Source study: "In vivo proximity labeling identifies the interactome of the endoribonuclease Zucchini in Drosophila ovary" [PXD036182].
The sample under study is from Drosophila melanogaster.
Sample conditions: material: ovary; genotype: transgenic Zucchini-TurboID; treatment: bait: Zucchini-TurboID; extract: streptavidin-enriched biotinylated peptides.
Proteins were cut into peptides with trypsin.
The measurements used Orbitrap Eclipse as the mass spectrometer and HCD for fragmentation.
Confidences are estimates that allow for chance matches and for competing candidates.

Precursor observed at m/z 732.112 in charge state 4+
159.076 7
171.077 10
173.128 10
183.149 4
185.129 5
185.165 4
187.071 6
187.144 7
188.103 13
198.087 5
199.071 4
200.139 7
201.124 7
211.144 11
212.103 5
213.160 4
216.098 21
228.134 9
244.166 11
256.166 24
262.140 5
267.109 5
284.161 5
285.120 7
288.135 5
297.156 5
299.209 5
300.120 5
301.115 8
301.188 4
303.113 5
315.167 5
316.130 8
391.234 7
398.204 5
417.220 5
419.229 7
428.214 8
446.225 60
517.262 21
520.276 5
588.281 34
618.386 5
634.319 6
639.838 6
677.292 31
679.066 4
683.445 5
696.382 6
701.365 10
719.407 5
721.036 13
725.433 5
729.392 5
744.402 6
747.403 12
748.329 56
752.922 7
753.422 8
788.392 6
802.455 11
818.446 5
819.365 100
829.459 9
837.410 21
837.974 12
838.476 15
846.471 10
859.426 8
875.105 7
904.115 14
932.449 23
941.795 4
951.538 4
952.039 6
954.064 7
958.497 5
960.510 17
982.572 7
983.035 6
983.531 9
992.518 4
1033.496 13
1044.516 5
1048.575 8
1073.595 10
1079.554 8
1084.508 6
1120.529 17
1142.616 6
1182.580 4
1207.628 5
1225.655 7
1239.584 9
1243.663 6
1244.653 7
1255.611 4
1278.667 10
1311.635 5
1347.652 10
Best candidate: NTSIFSDYRYVLQVC[+57.0215]SYKIPSC[+57.0215]PK
Certainty: high, 99%
PTMs: carbamidomethylation on C15 and carbamidomethylation on C22
Elemental formula: C131H201N33O39S2
Monoisotopic mass: 2924.4201 Da
Bonds covered: 13 of 23
Protein's organism: Drosophila melanogaster
Observed mass: 2924.419 Da
Residues whose order the peaks leave open: N1-T2, S6-D7, Y8-R9, Y10-V14, P20-C22, P23-K24
Fragment assignments:
588.281 y(5)
216.098 b(2)
837.410 y(20)(3+)
904.115 y(22)(3+)
721.036 y(17)(3+)
188.103 a(2)
244.166 y(2)
701.365 y(6)
829.459 y(7)
1239.584 y(10)
1079.554 y(9)
875.105 y(21)(3+)
285.120 b(3)-H2O
788.392 y(19)(3+)
1084.508 b(9)
198.087 b(2)-H2O
398.204 b(4)-H2O
199.071 b(2)-NH3
992.518 y(8)
1255.611 y(20)(2+)
Likely co-fragmented peptide: AALYTGGIVGGLSTIAAC[+57.0215]APSDK, charge 3, m/z 731.71; its peaks: b(3) 256.166, y(2) 262.140, b(4) 419.229, y(4) 446.225, y(5) 517.262, b(5) 520.276, b(7) 634.319, y(6) 677.292, b(8) 747.403, y(7) 748.329, y(8) 819.365, b(9) 846.471, y(9) 932.449, b(11) 960.510, y(10) 1033.496, b(12) 1073.595, y(11) 1120.529, y(14) 1347.652